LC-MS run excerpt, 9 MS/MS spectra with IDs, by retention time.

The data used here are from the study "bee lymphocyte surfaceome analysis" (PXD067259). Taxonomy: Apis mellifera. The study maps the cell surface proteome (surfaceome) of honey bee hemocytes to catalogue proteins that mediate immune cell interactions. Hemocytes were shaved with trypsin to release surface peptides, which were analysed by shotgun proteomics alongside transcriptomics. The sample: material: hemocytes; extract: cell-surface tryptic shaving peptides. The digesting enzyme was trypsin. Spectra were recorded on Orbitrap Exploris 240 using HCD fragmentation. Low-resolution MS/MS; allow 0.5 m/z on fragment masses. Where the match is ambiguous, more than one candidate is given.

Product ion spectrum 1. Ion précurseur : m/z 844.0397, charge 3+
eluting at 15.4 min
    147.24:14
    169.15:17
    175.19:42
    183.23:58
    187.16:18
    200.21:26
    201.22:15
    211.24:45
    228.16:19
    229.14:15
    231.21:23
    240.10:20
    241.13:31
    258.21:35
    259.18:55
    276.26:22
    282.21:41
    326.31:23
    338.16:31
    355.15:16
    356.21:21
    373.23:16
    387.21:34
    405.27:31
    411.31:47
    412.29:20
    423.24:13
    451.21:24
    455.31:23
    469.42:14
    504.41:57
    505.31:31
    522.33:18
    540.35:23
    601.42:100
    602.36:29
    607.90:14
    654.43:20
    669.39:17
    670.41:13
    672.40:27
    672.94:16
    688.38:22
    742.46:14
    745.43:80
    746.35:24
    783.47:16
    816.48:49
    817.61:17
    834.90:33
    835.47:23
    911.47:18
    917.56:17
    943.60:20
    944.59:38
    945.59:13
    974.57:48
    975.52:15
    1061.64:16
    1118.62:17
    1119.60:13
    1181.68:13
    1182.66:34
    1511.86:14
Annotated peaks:
147.24,y1
231.21,a2
241.13,b2-H2O
258.21,y2-H2O
259.18,b2
276.26,y2
338.16,b3-H2O
356.21,b3
373.23,y7++
405.27,y3
451.21,b4-H2O
469.42,b4
504.41,y4
522.33,b5-H2O
540.35,b5
601.42,y5
602.36,y5 iso1
607.90,y13-H2O++
669.39,b6
672.40,y14-H2O++
688.38,y6
745.43,y7
746.35,y7 iso1
783.47,b8
816.48,y8
817.61,y8 iso1
917.56,y9
974.57,y10
975.52,y10 iso1
1061.64,y11
1118.62,y12
1119.60,y12 iso1
Top hit: EEPLAEGGEEQENGSGTAGSPVEEK
Confidence: 99%

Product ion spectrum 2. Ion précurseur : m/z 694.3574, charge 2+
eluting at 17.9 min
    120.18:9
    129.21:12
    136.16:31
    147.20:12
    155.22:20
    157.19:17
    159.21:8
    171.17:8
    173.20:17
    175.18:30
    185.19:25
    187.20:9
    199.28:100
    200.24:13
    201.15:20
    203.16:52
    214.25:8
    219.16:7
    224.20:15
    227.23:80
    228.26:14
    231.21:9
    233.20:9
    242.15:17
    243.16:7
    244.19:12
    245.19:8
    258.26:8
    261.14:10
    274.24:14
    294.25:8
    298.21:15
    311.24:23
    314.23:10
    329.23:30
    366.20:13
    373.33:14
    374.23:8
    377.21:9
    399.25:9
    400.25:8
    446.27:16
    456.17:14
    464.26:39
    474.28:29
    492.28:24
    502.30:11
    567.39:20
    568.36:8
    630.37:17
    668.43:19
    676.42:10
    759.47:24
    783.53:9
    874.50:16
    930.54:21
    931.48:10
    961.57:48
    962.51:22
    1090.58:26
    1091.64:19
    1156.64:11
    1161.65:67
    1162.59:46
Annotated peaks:
157.19,y1-H2O
175.18,y1
199.28,a2
227.23,b2
274.24,y2
298.21,b3
373.33,y3
399.25,a4
502.30,y4
630.37,y5
759.47,y6
874.50,y7
961.57,y8
962.51,y8 iso1
1090.58,y9
1091.64,y9 iso1
1161.65,y10
1162.59,y10 iso1
Top hit: LLAESDEQEVVR
Confidence: 99%

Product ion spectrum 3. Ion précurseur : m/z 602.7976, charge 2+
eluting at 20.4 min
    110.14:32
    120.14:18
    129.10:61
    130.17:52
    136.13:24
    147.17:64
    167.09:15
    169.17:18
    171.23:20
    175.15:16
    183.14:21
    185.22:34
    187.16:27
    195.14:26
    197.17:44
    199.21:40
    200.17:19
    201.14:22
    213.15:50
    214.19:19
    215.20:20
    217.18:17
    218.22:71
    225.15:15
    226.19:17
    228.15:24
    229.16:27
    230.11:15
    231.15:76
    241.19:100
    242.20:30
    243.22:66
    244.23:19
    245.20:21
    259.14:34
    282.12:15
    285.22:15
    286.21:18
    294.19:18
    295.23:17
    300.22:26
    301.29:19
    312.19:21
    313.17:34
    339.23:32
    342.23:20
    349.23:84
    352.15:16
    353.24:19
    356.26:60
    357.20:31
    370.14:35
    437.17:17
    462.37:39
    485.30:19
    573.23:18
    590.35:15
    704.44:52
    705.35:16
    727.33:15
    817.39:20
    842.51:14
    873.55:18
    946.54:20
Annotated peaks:
129.10,y1-H2O
147.17,y1
201.14,y2-NH3
218.22,y2
231.15,a2
241.19,b2-H2O
259.14,b2
349.23,y3
370.14,b3-H2O
462.37,y4
590.35,y5
704.44,y6
705.35,y6 iso1
817.39,y7
946.54,y8
Top hit: EEELNQIMAK
Confidence: 99%

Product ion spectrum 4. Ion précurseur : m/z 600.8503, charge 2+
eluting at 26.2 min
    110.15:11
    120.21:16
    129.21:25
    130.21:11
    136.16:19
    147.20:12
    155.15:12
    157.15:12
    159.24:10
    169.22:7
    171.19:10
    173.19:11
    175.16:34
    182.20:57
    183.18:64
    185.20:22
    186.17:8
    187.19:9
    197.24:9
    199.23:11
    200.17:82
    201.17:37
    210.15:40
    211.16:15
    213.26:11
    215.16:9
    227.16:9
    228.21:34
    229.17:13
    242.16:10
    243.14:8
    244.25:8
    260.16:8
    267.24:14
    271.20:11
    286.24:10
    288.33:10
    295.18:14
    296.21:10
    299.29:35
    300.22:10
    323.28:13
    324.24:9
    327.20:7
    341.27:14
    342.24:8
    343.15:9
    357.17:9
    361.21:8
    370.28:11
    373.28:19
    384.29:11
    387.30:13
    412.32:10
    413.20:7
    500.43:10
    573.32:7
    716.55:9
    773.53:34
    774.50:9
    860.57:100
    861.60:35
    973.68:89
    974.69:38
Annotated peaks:
157.15,y1-H2O
175.16,y1
200.17,a2
210.15,b2-H2O
228.21,b2
271.20,y2-NH3
288.33,y2
323.28,b3-H2O
341.27,b3
370.28,y3-NH3
387.30,y3
500.43,y4
716.55,y6
773.53,y7
774.50,y7 iso1
860.57,y8
861.60,y8 iso1
973.68,y9
974.69,y9 iso1
Top hit: QVISGDTIVIR
Confidence: 99%

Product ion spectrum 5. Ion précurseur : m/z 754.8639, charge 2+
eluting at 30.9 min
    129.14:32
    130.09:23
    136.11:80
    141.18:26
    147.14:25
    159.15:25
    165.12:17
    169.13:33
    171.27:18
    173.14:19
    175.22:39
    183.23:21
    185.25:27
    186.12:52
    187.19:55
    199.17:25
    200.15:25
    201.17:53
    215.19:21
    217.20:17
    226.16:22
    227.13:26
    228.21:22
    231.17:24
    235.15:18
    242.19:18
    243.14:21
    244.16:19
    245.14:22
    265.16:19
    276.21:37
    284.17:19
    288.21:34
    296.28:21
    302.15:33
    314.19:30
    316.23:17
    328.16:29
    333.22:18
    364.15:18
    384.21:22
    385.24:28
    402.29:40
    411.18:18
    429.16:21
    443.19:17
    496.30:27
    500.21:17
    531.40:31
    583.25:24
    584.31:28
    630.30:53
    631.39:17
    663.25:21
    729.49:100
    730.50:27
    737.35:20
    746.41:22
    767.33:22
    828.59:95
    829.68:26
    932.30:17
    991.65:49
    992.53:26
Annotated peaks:
136.11,imm(Y)
159.15,a2
169.13,b2-H2O
175.22,y1
187.19,b2
284.17,b3-H2O
288.21,y2
302.15,b3
384.21,y3-H2O
385.24,y3-NH3
402.29,y3
500.21,b5-H2O
531.40,y4
630.30,y5
631.39,y5 iso1
663.25,b6-H2O
729.49,y6
730.50,y6 iso1
828.59,y7
829.68,y7 iso1
991.65,y8
992.53,y8 iso1
Top hit: ADDDTYVVVENLR
Confidence: 99%

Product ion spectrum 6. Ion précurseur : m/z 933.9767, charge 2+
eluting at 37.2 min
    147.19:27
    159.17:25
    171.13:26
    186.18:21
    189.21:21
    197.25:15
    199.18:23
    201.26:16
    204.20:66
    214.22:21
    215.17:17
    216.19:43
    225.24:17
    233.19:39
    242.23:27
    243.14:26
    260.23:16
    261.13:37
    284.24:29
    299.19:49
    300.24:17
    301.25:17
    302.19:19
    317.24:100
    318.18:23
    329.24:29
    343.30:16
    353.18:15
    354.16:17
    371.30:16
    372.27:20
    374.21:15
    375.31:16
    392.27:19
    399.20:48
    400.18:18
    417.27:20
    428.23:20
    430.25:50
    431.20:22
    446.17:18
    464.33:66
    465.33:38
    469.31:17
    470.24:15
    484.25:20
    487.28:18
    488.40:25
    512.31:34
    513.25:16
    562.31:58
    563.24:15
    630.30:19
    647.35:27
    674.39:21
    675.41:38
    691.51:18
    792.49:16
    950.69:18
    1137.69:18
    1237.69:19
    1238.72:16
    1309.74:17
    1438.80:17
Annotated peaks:
147.19,y1
171.13,b2-H2O
186.18,y2-H2O
189.21,b2
204.20,y2
299.19,b3-H2O or y3-H2O
317.24,y3 or b3
430.25,b4
464.33,y4
630.30,b6
674.39,y6-NH3
691.51,y6
792.49,y7
950.69,y9
1237.69,y12
1238.72,y12 iso1
Top hit: TSQLEATDASATNIFLGK
Confidence: 98%

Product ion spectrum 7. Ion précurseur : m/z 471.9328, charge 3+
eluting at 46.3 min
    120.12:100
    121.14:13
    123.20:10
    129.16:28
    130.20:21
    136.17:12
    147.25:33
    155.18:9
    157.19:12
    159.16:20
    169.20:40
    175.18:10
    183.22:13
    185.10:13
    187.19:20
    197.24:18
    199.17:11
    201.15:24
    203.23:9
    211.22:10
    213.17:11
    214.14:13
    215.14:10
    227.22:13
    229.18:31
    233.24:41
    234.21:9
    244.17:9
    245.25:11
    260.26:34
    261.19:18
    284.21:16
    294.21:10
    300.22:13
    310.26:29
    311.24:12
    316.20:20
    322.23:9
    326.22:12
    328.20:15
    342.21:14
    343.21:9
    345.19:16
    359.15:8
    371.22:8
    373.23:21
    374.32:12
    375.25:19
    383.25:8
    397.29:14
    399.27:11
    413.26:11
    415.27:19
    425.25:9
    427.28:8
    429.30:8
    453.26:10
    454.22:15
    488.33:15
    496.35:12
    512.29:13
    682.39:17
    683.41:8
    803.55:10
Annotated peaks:
129.16,y1-H2O
147.25,y1
201.15,a2
229.18,b2
260.26,y2
300.22,a3
310.26,b3-H2O
328.20,b3
375.25,y3
397.29,b4-H2O
415.27,b4
488.33,y4
512.29,b5
803.55,y7
Top hit: LDVSPVSDIIDIK
Confidence: 99%

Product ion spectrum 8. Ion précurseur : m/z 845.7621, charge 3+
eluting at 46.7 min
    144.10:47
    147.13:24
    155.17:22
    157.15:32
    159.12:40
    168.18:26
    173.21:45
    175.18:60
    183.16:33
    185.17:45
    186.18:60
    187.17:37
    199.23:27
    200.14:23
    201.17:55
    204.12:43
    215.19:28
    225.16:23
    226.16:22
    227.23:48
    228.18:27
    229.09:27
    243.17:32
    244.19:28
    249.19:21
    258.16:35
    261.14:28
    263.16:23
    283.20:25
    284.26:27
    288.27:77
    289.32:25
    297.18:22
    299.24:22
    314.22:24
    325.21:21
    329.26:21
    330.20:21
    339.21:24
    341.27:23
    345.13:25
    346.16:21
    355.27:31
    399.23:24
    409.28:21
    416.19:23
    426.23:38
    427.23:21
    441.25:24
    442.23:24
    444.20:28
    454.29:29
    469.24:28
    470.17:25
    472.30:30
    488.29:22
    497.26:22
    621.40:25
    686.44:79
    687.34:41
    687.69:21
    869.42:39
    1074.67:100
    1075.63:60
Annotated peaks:
157.15,y1-H2O
175.18,y1
258.16,b2
345.13,a3
355.27,b3-H2O
409.28,y3
444.20,b4
621.40,y5
869.42,b8
1074.67,y10
1075.63,y10 iso1
Top hit: KEDAPSLQFAASSEPGEAVIVSFR
Confidence: 90%

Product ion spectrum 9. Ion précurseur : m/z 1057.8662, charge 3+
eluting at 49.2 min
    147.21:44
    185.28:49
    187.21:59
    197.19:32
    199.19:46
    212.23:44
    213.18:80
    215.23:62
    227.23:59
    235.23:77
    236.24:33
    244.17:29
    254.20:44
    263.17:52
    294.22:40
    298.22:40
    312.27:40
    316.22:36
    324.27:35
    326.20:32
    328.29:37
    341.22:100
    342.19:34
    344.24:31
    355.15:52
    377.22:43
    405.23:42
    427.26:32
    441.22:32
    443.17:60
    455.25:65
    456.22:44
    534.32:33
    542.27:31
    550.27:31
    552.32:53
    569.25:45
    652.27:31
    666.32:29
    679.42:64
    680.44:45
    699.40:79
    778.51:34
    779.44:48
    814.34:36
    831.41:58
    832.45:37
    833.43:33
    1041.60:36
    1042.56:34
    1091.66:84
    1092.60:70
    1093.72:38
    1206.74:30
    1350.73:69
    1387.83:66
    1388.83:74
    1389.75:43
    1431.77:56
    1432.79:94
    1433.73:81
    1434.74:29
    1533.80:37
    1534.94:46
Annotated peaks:
147.21,y1
235.23,a2
263.17,b2
294.22,y2
377.22,b3
550.27,y4
679.42,y5
778.51,y6
831.41,b7
832.45,b7 iso1
1041.60,b9
1091.66,y9
1092.60,y9 iso1
1431.77,y12
Top hit: YVNPNNEPILGTITITPENPSEVEQQFK
Confidence: 90%